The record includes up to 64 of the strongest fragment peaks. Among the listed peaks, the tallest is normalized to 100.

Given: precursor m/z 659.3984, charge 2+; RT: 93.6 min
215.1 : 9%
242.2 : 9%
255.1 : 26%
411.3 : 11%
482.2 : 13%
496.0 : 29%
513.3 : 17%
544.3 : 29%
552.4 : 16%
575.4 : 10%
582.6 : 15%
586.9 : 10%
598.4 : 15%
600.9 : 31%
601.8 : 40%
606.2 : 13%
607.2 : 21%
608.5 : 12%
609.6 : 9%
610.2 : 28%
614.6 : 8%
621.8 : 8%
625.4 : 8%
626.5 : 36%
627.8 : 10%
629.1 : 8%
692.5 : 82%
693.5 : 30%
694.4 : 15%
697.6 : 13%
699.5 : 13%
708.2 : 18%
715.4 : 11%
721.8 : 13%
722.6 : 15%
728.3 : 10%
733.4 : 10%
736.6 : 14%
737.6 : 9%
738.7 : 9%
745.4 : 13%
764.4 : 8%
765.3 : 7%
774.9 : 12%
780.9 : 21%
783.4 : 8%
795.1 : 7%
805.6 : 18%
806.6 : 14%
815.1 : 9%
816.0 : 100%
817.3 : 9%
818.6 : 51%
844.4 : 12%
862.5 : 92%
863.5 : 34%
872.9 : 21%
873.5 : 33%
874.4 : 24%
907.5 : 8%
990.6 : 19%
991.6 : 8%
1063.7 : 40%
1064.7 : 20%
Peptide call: DVLKGLPIAGVHV [99%]
Modified residues: none; Elemental formula: C61H104N16O16; Precursor mass error: +0.5 ppm; Explained intensity: 50%; Backbone bonds with an ion: 10 of 12; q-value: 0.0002; Taxon: Schizosaccharomyces pombe; Stretches of unproven order: P7-I8, G10-V11
Peak assignments:
215.1: b2
255.1: y2
411.3: y4
482.2: y5
496.0: y10^2
513.3: b5
552.4: y11^2
598.4: a6
600.9: b12^2
601.8: y12^2
626.5: b6
692.5: y7
693.5: y7 isotope
805.6: y8
818.6: b8-H2O
862.5: y9
863.5: y9 isotope
907.5: b9
990.6: y10
991.6: y10 isotope
1063.7: b11
1064.7: b11 isotope

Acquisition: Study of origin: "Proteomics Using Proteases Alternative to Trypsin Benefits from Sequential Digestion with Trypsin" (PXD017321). Material from Schizosaccharomyces pombe OY26 was analysed. MS instrument: LTQ Orbitrap Elite | fragmentation: CID. Fragment m/z values are accurate only to about 0.5.